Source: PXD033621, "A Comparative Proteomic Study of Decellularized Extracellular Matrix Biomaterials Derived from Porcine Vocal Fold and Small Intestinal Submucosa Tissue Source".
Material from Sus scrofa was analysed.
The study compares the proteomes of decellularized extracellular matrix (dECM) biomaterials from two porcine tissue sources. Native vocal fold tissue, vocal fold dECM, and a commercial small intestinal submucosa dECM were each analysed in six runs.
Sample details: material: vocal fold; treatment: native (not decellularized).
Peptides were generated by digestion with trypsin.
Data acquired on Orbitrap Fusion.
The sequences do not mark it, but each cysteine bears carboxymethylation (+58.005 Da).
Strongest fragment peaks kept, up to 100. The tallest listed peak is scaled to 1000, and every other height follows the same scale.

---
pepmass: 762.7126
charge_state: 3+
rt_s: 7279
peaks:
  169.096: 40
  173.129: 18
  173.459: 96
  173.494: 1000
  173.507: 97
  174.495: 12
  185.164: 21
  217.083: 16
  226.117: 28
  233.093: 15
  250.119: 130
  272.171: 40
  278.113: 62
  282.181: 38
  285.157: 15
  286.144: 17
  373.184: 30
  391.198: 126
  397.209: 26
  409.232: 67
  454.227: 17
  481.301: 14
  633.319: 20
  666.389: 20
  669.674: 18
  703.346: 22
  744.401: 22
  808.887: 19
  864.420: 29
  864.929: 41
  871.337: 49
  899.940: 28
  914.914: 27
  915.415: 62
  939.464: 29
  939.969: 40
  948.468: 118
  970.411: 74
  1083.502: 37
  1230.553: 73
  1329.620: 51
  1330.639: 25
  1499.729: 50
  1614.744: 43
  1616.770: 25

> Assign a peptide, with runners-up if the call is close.
1) NYLPAIN(+0.98)GIVFLVDCADHPR: 0.98

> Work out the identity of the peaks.
250.119,a2
391.198,b3
948.468,y17++
970.411,y8
1230.553,y10
409.232,y3
278.113,b2
1329.620,y11
1499.729,y13
871.337,y7
1614.744,y14
864.929,y15++ 13C
939.969,y17-H2O++ 13C
272.171,y2
282.181,internal-LPA
373.184,b3-H2O
939.464,y17-H2O++
864.420,y15++
899.940,y16++
397.209,internal-PAIN(+0.98)
454.227,internal-PAIN(+0.98)G

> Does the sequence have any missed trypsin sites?
None.